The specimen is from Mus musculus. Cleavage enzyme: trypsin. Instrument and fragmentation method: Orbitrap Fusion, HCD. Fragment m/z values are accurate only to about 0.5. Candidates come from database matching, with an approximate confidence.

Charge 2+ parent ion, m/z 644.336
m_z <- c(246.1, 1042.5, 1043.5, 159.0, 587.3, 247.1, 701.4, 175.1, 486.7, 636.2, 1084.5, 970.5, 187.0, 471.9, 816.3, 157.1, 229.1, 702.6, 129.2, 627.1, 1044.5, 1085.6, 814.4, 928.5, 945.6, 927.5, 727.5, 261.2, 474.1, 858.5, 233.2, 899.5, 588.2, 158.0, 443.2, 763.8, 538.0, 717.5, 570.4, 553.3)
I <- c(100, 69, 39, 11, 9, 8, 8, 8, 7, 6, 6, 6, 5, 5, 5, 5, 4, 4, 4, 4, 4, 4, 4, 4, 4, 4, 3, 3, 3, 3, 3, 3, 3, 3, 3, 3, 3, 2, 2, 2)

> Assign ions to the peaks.
y1: 175.1
y2: 246.1
y4: 474.1
y6: 701.4
y7: 816.3
y8^2: 486.7
b2: 187.0
b5: 587.3
b7: 814.4
b8: 927.5
b9: 1042.5
y1-18: 157.1
y2-17: 229.1
y9-17: 1084.5
a2: 159.0
a8: 899.5
b9 13C: 1043.5
y9-17 13C: 1085.6

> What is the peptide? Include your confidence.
{"SVERDLNIDAR": 0.99}

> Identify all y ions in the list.
y1, y2, y4, y6, y7 and y8.

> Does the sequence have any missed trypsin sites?
Cleavage was missed after R4, for a total of 1.